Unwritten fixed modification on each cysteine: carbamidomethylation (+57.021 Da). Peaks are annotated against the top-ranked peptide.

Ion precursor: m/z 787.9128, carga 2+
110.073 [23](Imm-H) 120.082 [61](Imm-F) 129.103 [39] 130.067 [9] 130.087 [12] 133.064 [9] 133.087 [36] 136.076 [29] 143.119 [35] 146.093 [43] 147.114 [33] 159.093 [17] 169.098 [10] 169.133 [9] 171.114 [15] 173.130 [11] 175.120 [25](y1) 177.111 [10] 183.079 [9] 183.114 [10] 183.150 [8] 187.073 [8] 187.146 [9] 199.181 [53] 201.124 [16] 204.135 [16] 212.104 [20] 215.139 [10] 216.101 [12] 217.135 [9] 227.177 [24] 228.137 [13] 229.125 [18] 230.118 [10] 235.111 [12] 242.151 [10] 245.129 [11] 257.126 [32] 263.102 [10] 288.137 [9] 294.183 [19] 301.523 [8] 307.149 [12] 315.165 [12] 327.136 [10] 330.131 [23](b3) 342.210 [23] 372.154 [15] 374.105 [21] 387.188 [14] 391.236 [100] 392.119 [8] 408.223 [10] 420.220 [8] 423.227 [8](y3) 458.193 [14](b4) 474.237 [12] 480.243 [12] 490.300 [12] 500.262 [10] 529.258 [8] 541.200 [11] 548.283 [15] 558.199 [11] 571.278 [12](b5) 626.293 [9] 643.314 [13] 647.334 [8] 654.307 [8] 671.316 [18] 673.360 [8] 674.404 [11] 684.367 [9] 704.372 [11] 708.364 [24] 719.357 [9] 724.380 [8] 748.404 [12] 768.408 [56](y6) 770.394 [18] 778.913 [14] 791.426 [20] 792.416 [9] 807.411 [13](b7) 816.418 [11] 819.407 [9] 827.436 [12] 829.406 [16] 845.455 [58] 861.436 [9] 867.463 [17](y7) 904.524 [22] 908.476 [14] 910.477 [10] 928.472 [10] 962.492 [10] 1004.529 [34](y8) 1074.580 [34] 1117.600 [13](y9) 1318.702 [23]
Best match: [Formyl]-SDVQIHVPTFTFR (0.85); anything else (0.15)
PTMs: formylation on the N-terminus
Monoisotopic mass: 1573.7889 Da
Error: +14.1 ppm
Bond coverage: 7 of 12
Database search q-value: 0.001

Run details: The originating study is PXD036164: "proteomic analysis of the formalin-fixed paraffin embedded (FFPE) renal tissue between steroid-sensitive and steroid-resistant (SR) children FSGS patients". The sample was sourced from Homo sapiens. Sample conditions: material: kidney biopsy, formalin-fixed paraffin-embedded; clinical group: focal segmental glomerulosclerosis (children). Digestion enzyme: trypsin. Instrument used: Q Exactive HF. Fragmentation used: HCD.